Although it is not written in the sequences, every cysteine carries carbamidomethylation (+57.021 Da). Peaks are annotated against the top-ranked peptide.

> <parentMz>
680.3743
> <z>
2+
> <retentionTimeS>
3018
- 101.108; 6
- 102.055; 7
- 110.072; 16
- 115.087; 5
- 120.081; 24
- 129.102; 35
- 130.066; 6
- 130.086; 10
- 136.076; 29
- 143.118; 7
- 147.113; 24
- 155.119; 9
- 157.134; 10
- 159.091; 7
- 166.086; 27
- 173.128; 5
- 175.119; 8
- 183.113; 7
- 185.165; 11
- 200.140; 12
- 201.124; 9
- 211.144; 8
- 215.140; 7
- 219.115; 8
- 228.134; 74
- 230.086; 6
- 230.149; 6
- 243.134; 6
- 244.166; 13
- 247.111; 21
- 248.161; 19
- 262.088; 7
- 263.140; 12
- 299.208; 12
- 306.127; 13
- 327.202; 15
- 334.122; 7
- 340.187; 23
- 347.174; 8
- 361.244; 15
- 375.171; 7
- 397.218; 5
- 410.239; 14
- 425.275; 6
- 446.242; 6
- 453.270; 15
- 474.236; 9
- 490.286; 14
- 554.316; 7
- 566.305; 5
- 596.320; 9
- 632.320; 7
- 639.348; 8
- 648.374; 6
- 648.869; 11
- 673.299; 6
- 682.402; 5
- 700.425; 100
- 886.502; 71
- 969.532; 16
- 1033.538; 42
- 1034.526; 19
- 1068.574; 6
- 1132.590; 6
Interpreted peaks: [(147.113, "y(1) +K"), (248.161, "y(2) +T"), (361.244, "y(3) +I"), (490.286, "y(4) +E"), (700.425, "y(6) +PL"), (886.502, "y(7) +W"), (1033.538, "y(8) +M(ox)"), (228.134, "b(3) +GGI"), (327.202, "b(4) +V"), (474.236, "b(5) +M(ox)"), (129.102, "y(1)-H2O"), (130.086, "y(1)-NH3"), (230.149, "y(2)-H2O"), (410.239, "b(5)-CH4SO"), (596.320, "b(6)-CH4SO"), (200.140, "a(3)"), (299.208, "a(4)"), (446.242, "a(5)"), (648.374, "precursor-CH4SO 2+"), (211.144, "int PL"), (215.140, "int IT"), (219.115, "int VM(ox)-CO"), (243.134, "int LE"), (247.111, "int VM(ox)"), (306.127, "int M(ox)W-CO"), (334.122, "int M(ox)W"), (340.187, "int PLE"), (453.270, "int PLEI"), (554.316, "int PLEIT"), (101.108, "Imm-K"), (102.055, "Imm-E"), (159.091, "Imm-W")]
Peptide call: GGIVM(ox)WPLEITK (prob. 99%)
Elemental formula: C63H102N14O17S
Monoisotopic mass: 1358.7268 Da
Precursor mass error: +5.3 ppm
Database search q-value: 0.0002
Source protein: Butyryl-CoA:acetate CoA-transferase (ANACAC_01149, B0MC58)
Neutral mass: 1358.734 Da

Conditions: Species listed for the study: Anaerostipes caccae and Pseudoramibacter alactolyticus. Sample details: material: cells; time: mid-exponential phase. The protease used was trypsin. Instrument: Q Exactive (fragmentation by HCD).